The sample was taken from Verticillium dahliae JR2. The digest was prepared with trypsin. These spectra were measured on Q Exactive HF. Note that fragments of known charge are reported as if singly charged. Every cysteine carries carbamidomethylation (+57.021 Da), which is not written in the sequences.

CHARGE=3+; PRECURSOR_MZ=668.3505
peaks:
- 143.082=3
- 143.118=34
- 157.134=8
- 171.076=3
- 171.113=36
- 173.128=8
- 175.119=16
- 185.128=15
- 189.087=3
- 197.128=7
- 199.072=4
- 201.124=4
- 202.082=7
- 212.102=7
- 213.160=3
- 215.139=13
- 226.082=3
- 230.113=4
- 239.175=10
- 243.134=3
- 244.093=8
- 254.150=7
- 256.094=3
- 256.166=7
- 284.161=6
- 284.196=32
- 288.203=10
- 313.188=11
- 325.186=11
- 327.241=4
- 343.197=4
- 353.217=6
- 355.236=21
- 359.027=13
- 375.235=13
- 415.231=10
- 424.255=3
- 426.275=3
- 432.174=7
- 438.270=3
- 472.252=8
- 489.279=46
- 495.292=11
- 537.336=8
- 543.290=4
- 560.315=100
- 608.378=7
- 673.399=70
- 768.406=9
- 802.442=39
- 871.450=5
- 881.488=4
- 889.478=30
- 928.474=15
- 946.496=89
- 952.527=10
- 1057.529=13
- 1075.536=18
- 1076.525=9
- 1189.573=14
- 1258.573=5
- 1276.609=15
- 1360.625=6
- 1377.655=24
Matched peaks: 175.119 y_1 +R, 288.203 y_2 +I, 375.235 y_3 +S, 489.279 y_4 +N, 560.315 y_5 +A, 673.399 y_6 +L, 802.442 y_7 +E, 889.478 y_8 +S, 946.496 y_9 +G, 1075.536 y_10 +E, 1189.573 y_11 +N, 1276.609 y_12 +S, 1377.655 y_13 +T, 171.113 b_2 +AV, 284.196 b_3 +I, 355.236 b_4 +A, 426.275 b_5 +A, 472.252 y_4-NH3, 543.290 y_5-NH3, 928.474 y_9-H2O, 1057.529 y_10-H2O, 1360.625 y_13-NH3, 495.292 b_6-H2O, 608.378 b_7-H2O, 143.118 a_2, 327.241 a_4, 143.082 int AA, 157.134 int IA-CO, 171.076 int TS-H2O, 173.128 int SI-CO, 185.128 int IA, 189.087 int TS, 197.128 int IT-H2O, 201.124 int SI, 202.082 int SN, 212.102 int AAS-H2O, 213.160 int VI, 215.139 int IT, 226.082 int NE-H2O, 230.113 int AAS, 243.134 int EL, 244.093 int NE, 256.166 int IAA, 343.197 int IAAS, 432.174 int TSNE
Sequence: AVIAASITSNEGSELANSIR
P(correct): 0.99
Mods: none | Theoretical neutral mass: 2002.0331 Da | Precursor error: -1.7 ppm | Protein match: H/ACA ribonucleoprotein complex subunit 2 (BJF96_g2612, A0A2J8E0K2) | Protein positions: 95-114 | Taxon: Verticillium dahliae | Neutral mass: 2002.030 Da | Order not fixed by the main ion series: A1-V2, S6-I7